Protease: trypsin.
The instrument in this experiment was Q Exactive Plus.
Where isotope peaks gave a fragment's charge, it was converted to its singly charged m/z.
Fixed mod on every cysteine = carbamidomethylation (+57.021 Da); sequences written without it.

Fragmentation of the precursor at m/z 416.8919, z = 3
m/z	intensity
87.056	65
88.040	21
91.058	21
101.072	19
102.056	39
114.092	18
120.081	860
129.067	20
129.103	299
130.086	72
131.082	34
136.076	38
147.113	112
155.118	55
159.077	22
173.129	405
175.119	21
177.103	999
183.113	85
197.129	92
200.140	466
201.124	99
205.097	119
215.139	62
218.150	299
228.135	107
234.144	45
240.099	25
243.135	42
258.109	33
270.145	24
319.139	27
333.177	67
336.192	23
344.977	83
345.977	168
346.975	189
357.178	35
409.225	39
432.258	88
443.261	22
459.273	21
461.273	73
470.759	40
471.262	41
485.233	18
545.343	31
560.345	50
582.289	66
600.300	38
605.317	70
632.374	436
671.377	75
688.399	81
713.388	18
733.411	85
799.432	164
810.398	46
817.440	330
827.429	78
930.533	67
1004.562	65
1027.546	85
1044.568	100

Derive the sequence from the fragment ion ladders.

The uncharged mass of the precursor at m/z 416.8919 (3+) is 1247.654 Da.

The y series is read from the C-terminus and starts from water plus a proton (19.018):
y1 147.113: +128.095 = K
y2 218.150: +71.037 = A
y3 333.177: +115.027 = D
y4 461.273: +128.096 = K
y5 560.345: +99.072 = V
y6 688.399: +128.054 = Q
y7 817.440: +129.041 = E
y8 930.533: +113.093 = L/I
y9 1044.568: +114.035 = N
From the final y ion to the full peptide (MH+): 204.09 = a gap that fits F + G (order open)

The b ladder begins at 1.007 (a proton) and is read from the N-terminus:
b2 205.097: +204.090 = a gap that fits F + G (order open)
b3 319.139: +114.042 = N

From these steps alone: [gap 204.090]NLEQVKDAK. L is written for L/I.

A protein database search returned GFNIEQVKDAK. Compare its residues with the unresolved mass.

The gap of 204.090 is GF, calculated 204.090.
Calculated mass 1247.651 Da; observed 1247.654 Da.

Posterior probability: 0.99
Marked peaks: 87.06 -> immonium N, 88.04 -> immonium D, 101.07 -> immonium Q, 102.06 -> immonium E, 120.08 -> immonium F, 129.10 -> y1-H2O, 130.09 -> y1-NH3, 147.11 -> y1, 177.10 -> a2, 200.14 -> y2-H2O, 201.12 -> y2-NH3, 205.10 -> b2, 215.14 -> internal-IE-CO, 218.15 -> y2, 228.14 -> internal-NI, 240.10 -> internal-EQ-H2O, 243.14 -> internal-IE, 258.11 -> internal-EQ, 319.14 -> b3, 333.18 -> y3, 336.19 -> y6-NH3²⁺, 357.18 -> internal-NIE, 409.23 -> y7²⁺, 443.26 -> y4-H2O, 461.27 -> y4, 485.23 -> internal-NIEQ, 560.35 -> y5, 671.38 -> y6-NH3, 688.40 -> y6, 799.43 -> y7-H2O, 817.44 -> y7, 930.53 -> y8, 1027.55 -> y9-NH3, 1044.57 -> y9